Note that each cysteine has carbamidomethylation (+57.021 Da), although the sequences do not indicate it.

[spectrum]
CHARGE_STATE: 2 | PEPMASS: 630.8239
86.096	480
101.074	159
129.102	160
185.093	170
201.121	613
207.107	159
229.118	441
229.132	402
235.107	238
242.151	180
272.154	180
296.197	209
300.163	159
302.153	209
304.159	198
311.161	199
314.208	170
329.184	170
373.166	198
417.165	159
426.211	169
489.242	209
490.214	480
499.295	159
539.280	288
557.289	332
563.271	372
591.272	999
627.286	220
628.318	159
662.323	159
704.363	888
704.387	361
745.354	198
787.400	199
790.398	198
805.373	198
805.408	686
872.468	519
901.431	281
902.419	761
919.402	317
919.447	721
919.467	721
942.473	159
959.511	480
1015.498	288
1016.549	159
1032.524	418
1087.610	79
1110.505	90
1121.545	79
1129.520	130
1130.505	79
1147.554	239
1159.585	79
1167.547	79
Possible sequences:
* LDINTLTGEER [99%]
Modifications: none
Precursor error: -2.0 ppm
Explained intensity: 49%
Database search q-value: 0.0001
Organism: Homo sapiens
Identified fragments: y2 304.16; y5 591.27; y6 704.36; y7 805.41; y8 919.45; y9 1032.52; y10 1147.55; b2 229.12; b5 557.29; y7-H2O 787.40; y8-H2O 901.43; y8-NH3 902.42; y9-NH3 1015.50; b5-H2O 539.28; a2 201.12; a3 314.21; internal INT 329.18; immonium L/I 86.10

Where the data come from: Sample: Homo sapiens. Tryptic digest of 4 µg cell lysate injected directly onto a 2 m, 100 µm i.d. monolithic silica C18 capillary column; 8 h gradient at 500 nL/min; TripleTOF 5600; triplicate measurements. Recorded for this sample: strain: induced pluripotent stem cell line 606A1, passage 46; material: cell lysate. Digestion: trypsin. Instrument used: TripleTOF 5600.